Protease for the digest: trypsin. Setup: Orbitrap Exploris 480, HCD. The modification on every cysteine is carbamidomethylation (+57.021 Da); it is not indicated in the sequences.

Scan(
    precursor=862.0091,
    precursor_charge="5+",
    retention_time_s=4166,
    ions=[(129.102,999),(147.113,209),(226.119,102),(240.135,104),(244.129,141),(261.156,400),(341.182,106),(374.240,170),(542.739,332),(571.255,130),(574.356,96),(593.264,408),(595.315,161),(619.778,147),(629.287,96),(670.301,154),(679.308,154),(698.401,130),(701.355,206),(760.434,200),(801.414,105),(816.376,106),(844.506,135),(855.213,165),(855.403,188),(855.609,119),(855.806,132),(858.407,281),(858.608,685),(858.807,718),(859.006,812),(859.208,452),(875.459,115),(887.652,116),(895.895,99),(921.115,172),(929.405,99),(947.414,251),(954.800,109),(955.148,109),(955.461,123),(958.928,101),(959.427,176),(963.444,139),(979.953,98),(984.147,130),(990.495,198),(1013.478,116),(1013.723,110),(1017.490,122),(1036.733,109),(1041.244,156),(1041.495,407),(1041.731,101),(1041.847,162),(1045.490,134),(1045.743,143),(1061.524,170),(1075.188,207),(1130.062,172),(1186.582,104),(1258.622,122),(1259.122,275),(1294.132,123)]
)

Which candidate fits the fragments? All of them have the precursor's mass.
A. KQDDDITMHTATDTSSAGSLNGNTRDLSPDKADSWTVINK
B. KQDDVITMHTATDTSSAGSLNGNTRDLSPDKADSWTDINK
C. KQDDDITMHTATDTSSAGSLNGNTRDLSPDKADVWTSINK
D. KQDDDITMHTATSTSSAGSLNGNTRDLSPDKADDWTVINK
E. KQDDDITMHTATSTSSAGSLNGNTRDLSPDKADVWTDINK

Candidate D. b and y ions matched in the spectrum: 11 for A, 3 for B, 9 for C, 24 for D and 22 for E.

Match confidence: 0.99
Assignments:
y_1-H2O 129.102
y_1 147.113
b_2-NH3 240.135
y_2-NH3 244.129
y_2 261.156
PDK internal 341.182
y_3 374.240
b_9^2 542.739
y_5 574.356
b_10^2 593.264
y_10^2 595.315
b_11-H2O^2 619.778
b_12-H2O^2 670.301
b_12^2 679.308
y_12^2 701.355
y_6 760.434
y_14^2 801.414
b_7 816.376
precursor-H2O^5 858.407
precursor-NH3^5 858.608
precursor-NH3^5+i 858.807
precursor-NH3^5+2i 859.006
precursor-NH3^5+3i 859.208
y_7 875.459
b_17^2 895.895
y_26^3 921.115
b_8-H2O 929.405
b_8 947.414
y_27^3 954.800
b_19-H2O^2 958.928
b_19-H2O^2+i 959.427
y_8 990.495
y_29^3 1017.490
y_9 1061.524
y_20^2 1130.062
y_21^2 1186.582
y_23^2 1258.622
y_23^2+i 1259.122
y_24^2 1294.132